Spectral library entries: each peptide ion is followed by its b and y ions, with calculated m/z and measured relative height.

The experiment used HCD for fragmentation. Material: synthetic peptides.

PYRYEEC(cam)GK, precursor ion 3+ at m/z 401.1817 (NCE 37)
[
147.113 | 92 y1
204.134 | 100 y2
261.123 | 24 b2
364.165 | 63 y3
417.224 | 18 b3
493.208 | 12 y4
552.743 | 69 y8++
709.330 | 24 b5
785.313 | 20 y6
838.373 | 20 b6
]

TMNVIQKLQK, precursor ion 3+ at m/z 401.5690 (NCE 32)
[
147.113 | 38 y1
233.095 | 26 b2
275.171 | 23 y2
322.708 | 3 y5++
347.138 | 23 b3
379.250 | 20 y6++
388.255 | 44 y3
428.784 | 13 y7++
446.207 | 7 b4
485.806 | 17 y8++
516.350 | 48 y4
551.326 | 9 y9++
644.409 | 56 y5
757.493 | 100 y6
856.561 | 14 y7
970.604 | 6 y8
]

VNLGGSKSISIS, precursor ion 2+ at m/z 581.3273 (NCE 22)
[
106.050 | 10 y1
214.119 | 100 b2
219.134 | 27 y2
306.166 | 15 y3
327.203 | 41 b3
384.224 | 10 b4
419.250 | 2 y4
428.748 | 2 b9++
441.246 | 2 b5
472.264 | 28 b10++
474.772 | 12 y10++
528.278 | 8 b6
528.806 | 45 b11++
531.793 | 9 y11++
634.377 | 5 y6
656.373 | 3 b7
721.409 | 6 y7
743.405 | 4 b8
778.430 | 22 y8
835.452 | 96 y9
856.489 | 32 b9
943.521 | 88 b10
948.536 | 73 y10
1056.605 | 11 b11
1062.579 | 8 y11
]

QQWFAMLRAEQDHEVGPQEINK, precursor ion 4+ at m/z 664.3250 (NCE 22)
[
147.113 | 3 y1
257.124 | 6 b2
261.156 | 4 y2
364.701 | 2 y6++
374.240 | 2 y3
393.211 | 2 y7++
575.796 | 3 y10++
583.955 | 4 y15+++
621.650 | 12 y16+++
623.962 | 5 b15+++
631.341 | 2 y5
661.309 | 2 b5
665.330 | 33 y17+++
689.009 | 78 y18+++
728.394 | 5 y6
738.032 | 69 y19+++
785.415 | 11 y7
797.379 | 2 y14++
798.715 | 3 b20+++
800.058 | 100 y20+++
836.729 | 3 b21+++
842.745 | 3 y21+++
884.484 | 9 y8
931.971 | 3 y16++
1013.526 | 4 y9
]

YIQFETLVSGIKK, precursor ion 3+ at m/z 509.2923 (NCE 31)
[
147.113 | 14 y1
194.650 | 1 y3++
223.160 | 1 y4++
266.676 | 10 y5++
275.208 | 24 y2
277.155 | 29 b2
316.211 | 11 y6++
372.753 | 4 y7++
388.292 | 3 y3
423.276 | 8 y8++
445.313 | 20 y4
487.798 | 7 y9++
532.345 | 100 y5
561.332 | 27 y10++
625.361 | 34 y11++
631.414 | 69 y6
681.324 | 5 b5
681.903 | 15 y12++
690.382 | 1 b12++
744.498 | 22 y7
782.372 | 10 b6
845.545 | 30 y8
895.456 | 3 b7
974.588 | 21 y9
1121.656 | 14 y10
1249.715 | 1 y11
]

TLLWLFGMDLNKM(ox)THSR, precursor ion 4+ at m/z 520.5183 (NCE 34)
[
175.119 | 12 y1
215.139 | 60 b2
262.151 | 10 y2
328.223 | 8 b3
399.210 | 5 y3
484.896 | 8 y12+++
500.258 | 11 y4
501.761 | 12 y8++
514.302 | 9 b4
559.275 | 16 y9++
624.795 | 15 y10++
627.386 | 6 b5
647.293 | 16 y5
653.306 | 59 y11++
726.840 | 100 y12++
775.388 | 16 y6
783.382 | 60 y13++
876.421 | 9 y14++
889.431 | 10 y7
1002.515 | 5 y8
1117.542 | 9 y9
]

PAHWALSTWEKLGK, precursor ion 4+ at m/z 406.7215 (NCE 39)
[
147.113 | 26 y1
153.582 | 6 b3++
169.097 | 7 b2
204.134 | 72 y2
223.160 | 3 y4++
246.621 | 31 b4++
254.150 | 2 y6+++
282.140 | 21 b5++
306.156 | 100 b3
317.218 | 60 y3
338.682 | 5 b6++
380.721 | 10 y6++
382.198 | 3 b7++
431.245 | 8 y7++
445.313 | 38 y4
474.761 | 4 y8++
492.235 | 23 b4
563.273 | 37 b5
574.356 | 35 y5
676.357 | 12 b6
728.391 | 2 y12++
760.435 | 23 y6
763.389 | 4 b7
861.483 | 5 y7
948.515 | 10 y8
]

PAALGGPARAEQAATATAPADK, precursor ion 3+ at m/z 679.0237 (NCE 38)
[
147.113 | 14 y1
169.097 | 78 b2
240.134 | 84 b3
262.140 | 37 y2
333.177 | 13 y3
353.218 | 5 b4
396.230 | 2 b9++
410.240 | 1 b5
430.230 | 100 y4
431.748 | 1 b10++
467.261 | 1 b6
496.270 | 2 b11++
501.267 | 14 y5
560.299 | 5 b12++
595.817 | 5 b13++
602.314 | 8 y6
631.336 | 2 b14++
673.352 | 8 y7
681.860 | 1 b15++
717.378 | 2 b16++
736.379 | 1 y15++
774.399 | 8 y8
784.905 | 3 y16++
813.416 | 3 y17++
841.926 | 13 y18++
845.436 | 3 y9
898.469 | 5 y19++
916.473 | 2 y10
933.987 | 6 y20++
969.506 | 5 y21++
991.532 | 3 b11
1044.532 | 1 y11
1119.591 | 1 b12
1173.575 | 1 y12
1190.628 | 1 b13
1244.612 | 1 y13
1261.665 | 2 b14
1605.834 | 1 b18
]

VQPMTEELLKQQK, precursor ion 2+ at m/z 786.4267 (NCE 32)
[
147.113 | 5 y1
228.134 | 26 b2
275.171 | 3 y2
325.187 | 2 b3
403.230 | 5 y3
531.325 | 12 y4
558.817 | 6 y9++
624.337 | 6 y10++
644.409 | 9 y5
649.345 | 3 b11++
672.863 | 100 y11++
757.493 | 6 y6
886.536 | 7 y7
1015.578 | 8 y8
1116.626 | 16 y9
1247.666 | 5 y10
1297.682 | 1 b11
1344.719 | 46 y11
]

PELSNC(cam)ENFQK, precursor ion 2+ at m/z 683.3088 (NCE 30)
[
147.113 | 15 y1
227.103 | 100 b2
275.171 | 8 y2
340.187 | 26 b3
422.240 | 10 y3
427.219 | 7 b4
470.203 | 2 y7++
513.719 | 1 y8++
536.283 | 11 y4
541.262 | 5 b5
570.261 | 3 y9++
665.325 | 10 y5
701.292 | 3 b6
825.356 | 11 y6
830.335 | 4 b7
939.399 | 13 y7
944.378 | 5 b8
1026.431 | 34 y8
1091.446 | 3 b9
1139.515 | 34 y9
1219.505 | 1 b10
1268.558 | 15 y10
]